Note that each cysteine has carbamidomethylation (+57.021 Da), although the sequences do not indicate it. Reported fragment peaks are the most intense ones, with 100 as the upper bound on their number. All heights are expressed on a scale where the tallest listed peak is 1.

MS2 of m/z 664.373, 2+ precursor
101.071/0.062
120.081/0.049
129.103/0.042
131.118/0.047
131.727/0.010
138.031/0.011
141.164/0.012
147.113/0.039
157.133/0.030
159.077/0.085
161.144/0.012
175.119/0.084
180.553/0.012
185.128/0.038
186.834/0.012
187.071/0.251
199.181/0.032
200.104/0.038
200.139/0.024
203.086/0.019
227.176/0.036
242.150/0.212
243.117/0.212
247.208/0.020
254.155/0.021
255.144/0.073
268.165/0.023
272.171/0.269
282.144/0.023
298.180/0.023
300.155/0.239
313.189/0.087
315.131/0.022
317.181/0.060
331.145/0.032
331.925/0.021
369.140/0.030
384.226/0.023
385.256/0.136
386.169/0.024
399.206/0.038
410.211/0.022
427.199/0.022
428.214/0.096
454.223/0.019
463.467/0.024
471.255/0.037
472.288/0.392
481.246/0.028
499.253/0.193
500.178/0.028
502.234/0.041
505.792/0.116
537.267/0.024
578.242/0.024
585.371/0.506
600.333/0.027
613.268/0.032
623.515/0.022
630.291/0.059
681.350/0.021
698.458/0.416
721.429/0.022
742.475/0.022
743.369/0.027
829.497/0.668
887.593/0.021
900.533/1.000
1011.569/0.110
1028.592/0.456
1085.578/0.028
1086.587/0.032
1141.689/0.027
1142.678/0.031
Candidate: DALQAMILSLPR (confidence 99%)
Monoisotopic mass: 1326.7330 Da; Share of listed intensity explained: 82%; Neutral mass: 1326.731 Da
Peak identities:
m/z 900.533: y8
m/z 829.497: y7
m/z 585.371: y5
m/z 1028.592: y9
m/z 698.458: y6
m/z 472.288: y4
m/z 272.171: y2
m/z 187.071: b2
m/z 300.155: b3
m/z 242.150: int LQ
m/z 499.253: b5
m/z 385.256: y3
m/z 505.792: y9-H2O^2+
m/z 1011.569: y9-NH3
m/z 428.214: b4
m/z 313.189: int ALQ
m/z 159.077: a2
m/z 175.119: y1
m/z 255.144: y2-NH3
m/z 101.071: Imm-Q
m/z 630.291: b6
m/z 185.128: int AL
m/z 200.104: int QA
m/z 471.255: a5
m/z 227.176: int IL
m/z 613.268: b6-NH3
m/z 331.145: int QAM
m/z 199.181: int IL-CO
m/z 157.133: int AL-CO
m/z 743.369: b7
m/z 282.144: b3-H2O
m/z 384.226: int ALQA
m/z 203.086: int AM

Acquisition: The sample: run type: standard. For these spectra the fragmentation method was HCD. Source: synthetic peptides.